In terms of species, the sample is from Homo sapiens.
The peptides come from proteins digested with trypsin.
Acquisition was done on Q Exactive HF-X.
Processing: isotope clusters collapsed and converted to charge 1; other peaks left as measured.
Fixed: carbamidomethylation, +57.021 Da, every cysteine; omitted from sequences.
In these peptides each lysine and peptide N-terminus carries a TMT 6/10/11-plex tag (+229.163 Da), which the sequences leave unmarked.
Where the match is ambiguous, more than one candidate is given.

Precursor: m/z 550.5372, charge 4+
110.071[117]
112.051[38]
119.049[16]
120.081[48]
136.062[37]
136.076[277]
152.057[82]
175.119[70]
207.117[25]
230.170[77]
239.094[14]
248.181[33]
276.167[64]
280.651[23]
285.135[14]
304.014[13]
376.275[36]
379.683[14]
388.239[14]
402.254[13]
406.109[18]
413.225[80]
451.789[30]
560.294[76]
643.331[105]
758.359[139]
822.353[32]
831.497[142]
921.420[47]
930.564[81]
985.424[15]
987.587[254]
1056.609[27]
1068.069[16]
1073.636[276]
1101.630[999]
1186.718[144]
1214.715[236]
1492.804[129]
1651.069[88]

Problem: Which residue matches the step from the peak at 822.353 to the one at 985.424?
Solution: Observed difference: 163.071. Matching residue: tyrosine (Y). Residue mass: 163.063.

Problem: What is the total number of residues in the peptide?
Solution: Number of residues: 14.

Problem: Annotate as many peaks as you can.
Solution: 110.071 [imm H]; 120.081 [imm F]; 136.076 [imm Y]; 175.119 [y1+]; 207.117 [y3++]; 230.170 [cleaved tag]; 276.167 [y2+]; 280.651 [y4++]; 285.135 [int. FH]; 413.225 [y3+]; 560.294 [y4+]; 643.331 [y5-CH4SO+]; 758.359 [y6-CH4SO+]; 822.353 [y6+]; 831.497 [b3+]; 921.420 [y7-CH4SO+]; 930.564 [b4+]; 985.424 [y7+]; 987.587 [b5+]; 1073.636 [a6+]; 1101.630 [b6+]; 1186.718 [a7+]; 1214.715 [b7+]; 1492.804 [b9+]

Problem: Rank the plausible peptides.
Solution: DKEVGNLYDM[Oxidation]FHTR [0.99]

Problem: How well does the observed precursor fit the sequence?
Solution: Against the calculated m/z of 550.5372, the error is +0.1 ppm.

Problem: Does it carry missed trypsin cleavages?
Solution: 1: after K2.

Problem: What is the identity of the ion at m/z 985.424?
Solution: The peak at m/z 985.424 is the ion y7+, which here means the last 7 residues (YDMFHTR), charge 1+.